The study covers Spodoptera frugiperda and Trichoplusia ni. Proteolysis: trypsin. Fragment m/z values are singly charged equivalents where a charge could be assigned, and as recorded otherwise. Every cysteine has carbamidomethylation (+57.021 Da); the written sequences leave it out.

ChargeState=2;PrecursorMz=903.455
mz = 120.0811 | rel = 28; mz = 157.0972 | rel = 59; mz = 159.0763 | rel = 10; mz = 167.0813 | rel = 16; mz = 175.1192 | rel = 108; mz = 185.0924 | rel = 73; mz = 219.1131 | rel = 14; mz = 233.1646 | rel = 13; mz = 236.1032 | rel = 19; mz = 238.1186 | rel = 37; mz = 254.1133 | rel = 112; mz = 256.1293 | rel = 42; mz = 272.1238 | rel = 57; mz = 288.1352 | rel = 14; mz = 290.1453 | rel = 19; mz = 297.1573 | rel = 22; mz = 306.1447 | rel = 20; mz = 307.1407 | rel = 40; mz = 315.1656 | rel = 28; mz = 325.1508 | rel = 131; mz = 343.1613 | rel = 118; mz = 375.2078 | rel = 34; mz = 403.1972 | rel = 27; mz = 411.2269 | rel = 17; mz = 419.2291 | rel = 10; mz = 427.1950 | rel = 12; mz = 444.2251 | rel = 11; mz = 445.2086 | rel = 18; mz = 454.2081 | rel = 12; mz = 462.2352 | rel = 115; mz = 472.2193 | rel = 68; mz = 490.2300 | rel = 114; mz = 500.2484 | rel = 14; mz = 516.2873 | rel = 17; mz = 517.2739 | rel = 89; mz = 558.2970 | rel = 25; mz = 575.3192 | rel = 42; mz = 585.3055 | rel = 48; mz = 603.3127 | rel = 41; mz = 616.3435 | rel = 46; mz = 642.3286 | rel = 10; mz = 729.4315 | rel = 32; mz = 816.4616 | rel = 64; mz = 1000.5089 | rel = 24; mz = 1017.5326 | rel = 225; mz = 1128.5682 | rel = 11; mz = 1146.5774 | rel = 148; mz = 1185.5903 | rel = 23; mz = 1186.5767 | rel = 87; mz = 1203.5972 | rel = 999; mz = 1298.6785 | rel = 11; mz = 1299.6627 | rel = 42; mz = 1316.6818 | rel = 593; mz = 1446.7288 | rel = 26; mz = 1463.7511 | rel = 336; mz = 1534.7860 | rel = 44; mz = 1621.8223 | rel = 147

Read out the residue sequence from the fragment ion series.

The precursor at m/z 903.455 with charge 2+ has a neutral mass of 1804.895 Da.

y-ion ladder, read starting at the C-terminus, from H2O plus a proton (19.018):
y1 175.1192: +156.1014 = R
y2 290.1453: +115.0261 = D
y4 517.2739: +227.1286 = a gap that fits A + R, or L/I + N, or Q + V (order open)
y5 616.3435: +99.0696 = V
y6 729.4315: +113.0880 = L/I
y7 816.4616: +87.0301 = S
y9 1017.5326: +201.0710 = a gap that fits N + S (order open)
y10 1146.5774: +129.0448 = E
y11 1203.5972: +57.0198 = G
y12 1316.6818: +113.0846 = L/I
y13 1463.7511: +147.0693 = F
y14 1534.7860: +71.0349 = A
y15 1621.8223: +87.0363 = S
Gap from the last y ion to MH+: 184.08 = a gap that fits P + S (order open)

b-ion series, N-terminus onward, starting at 1.007 (a proton):
b2 185.0924: +184.0851 = a gap that fits P + S (order open)
b3 272.1238: +87.0314 = S
b4 343.1613: +71.0375 = A
b5 490.2300: +147.0687 = F
b6 603.3127: +113.0827 = L/I

From these steps alone: {184.0851}SAFLGE{201.0710}SLV{227.1286}DR. L is written for L/I.

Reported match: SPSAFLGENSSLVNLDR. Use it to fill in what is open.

SP weighs 184.085, for the gap of 184.0851.
NS weighs 201.075, for the gap of 201.0710.
NL weighs 227.127, for the gap of 227.1286.
Calculated mass 1804.896 Da; observed 1804.895 Da.

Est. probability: 99%
Peaks accounted for:
175.1192  y1
290.1453  y2
517.2739  y4
616.3435  y5
729.4315  y6
816.4616  y7
1017.5326  y9
1146.5774  y10
1203.5972  y11
1316.6818  y12
1463.7511  y13
1534.7860  y14
1621.8223  y15
185.0924  b2
272.1238  b3
343.1613  b4
490.2300  b5
603.3127  b6
500.2484  y4-NH3
1000.5089  y9-NH3
1128.5682  y10-H2O
1185.5903  y11-H2O
1186.5767  y11-NH3
1298.6785  y12-H2O
1299.6627  y12-NH3
1446.7288  y13-NH3
167.0813  b2-H2O
254.1133  b3-H2O
325.1508  b4-H2O
472.2193  b5-H2O
585.3055  b6-H2O
642.3286  b7-H2O
157.0972  a2
315.1656  a4
462.2352  a5
575.3192  a6
159.0763  SA internal
219.1131  AF internal
238.1186  PSA-H2O internal
256.1293  PSA internal
288.1352  SAF-H2O internal
306.1447  SAF internal
403.1972  PSAF internal
419.2291  SAFL internal
120.0811  F immonium